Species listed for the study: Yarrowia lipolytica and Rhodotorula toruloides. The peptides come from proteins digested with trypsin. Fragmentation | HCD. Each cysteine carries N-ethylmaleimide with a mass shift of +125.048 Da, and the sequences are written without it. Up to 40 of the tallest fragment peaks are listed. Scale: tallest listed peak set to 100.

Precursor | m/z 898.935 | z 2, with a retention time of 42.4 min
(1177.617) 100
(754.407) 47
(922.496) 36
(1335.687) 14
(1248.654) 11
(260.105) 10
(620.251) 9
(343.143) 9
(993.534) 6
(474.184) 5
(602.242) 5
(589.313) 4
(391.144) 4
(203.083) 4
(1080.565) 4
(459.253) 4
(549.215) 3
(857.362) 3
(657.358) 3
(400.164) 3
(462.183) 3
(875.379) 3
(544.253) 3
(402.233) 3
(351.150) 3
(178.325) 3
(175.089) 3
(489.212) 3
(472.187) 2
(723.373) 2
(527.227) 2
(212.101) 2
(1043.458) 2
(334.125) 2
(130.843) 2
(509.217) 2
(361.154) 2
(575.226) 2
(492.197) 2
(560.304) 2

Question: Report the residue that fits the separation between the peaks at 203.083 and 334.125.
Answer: The gap is 131.042, which matches methionine (M), residue mass 131.040.

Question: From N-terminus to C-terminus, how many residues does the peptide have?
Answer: It contains 19 residues.

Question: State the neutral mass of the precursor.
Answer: 1795.855 Da = 2 × (m/z − 1.00728).

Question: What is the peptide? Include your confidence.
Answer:
1) AMMQSAPSAPAPPTGPASK - 0.99

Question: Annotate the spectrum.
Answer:
1177.617,y13
754.407,y8
922.496,y10
1335.687,y15
1248.654,y14
260.105,int. MQ
620.251,b6
993.534,y11
602.242,b6-H2O
589.313,y13++
391.144,int. MMQ
203.083,b2
1080.565,y12
459.253,y5
549.215,b5
857.362,b9-H2O
657.358,y7
462.183,b4
875.379,b9
402.233,y4
175.089,a2
723.373,y16-H2O++
1043.458,b11
334.125,b3
560.304,y6

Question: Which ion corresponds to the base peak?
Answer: The signal at m/z 1177.617 is annotated y13: the last 13 residues (PSAPAPPTGPASK), charge 1+.

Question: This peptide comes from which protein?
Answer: BY PROTMAP: gi|472586638|gb|EMS24157.1| U2-associated protein SR140 [Rhodosporidium toruloides NP11] gi|647398047|emb|CDR41640.1| RHTO0S06e03752g1_1 [Rhodosporidium toruloides] (FGENESH: predicted gene_3.336, A0A0K3C8H0, Rhodotorula toruloides), residues 140 to 158.